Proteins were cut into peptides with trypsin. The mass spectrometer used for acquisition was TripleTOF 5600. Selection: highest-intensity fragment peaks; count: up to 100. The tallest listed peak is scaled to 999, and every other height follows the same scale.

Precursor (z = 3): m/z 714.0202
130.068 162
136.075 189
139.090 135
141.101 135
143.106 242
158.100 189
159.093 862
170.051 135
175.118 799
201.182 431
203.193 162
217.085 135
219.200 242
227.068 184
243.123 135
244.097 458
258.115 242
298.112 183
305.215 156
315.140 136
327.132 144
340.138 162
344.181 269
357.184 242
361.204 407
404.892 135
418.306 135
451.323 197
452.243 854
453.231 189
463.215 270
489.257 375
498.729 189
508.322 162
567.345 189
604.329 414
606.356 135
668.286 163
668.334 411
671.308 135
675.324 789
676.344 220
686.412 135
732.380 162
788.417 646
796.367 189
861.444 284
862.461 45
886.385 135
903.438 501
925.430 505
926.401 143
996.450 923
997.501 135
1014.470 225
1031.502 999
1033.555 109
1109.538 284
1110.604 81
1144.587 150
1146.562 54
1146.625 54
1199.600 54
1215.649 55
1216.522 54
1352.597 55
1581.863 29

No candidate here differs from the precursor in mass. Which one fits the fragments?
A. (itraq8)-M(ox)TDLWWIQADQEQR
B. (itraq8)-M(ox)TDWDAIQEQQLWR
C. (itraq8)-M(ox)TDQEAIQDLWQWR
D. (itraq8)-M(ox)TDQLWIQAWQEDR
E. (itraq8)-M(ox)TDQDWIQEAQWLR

C

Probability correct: 0.99
Annotation: 175.118 is y1 | 361.204 is y2 | 489.257 is y3 | 675.324 is y4 | 788.417 is y5 | 903.438 is y6 | 1031.502 is y7 | 1144.587 is y8 | 1215.649 is y9 | 452.243 is b1 | 668.334 is b3 | 796.367 is b4 | 925.430 is b5 | 996.450 is b6 | 1109.538 is b7 | 1014.470 is y7-NH3 | 732.380 is b4-CH4SO | 159.093 is imm W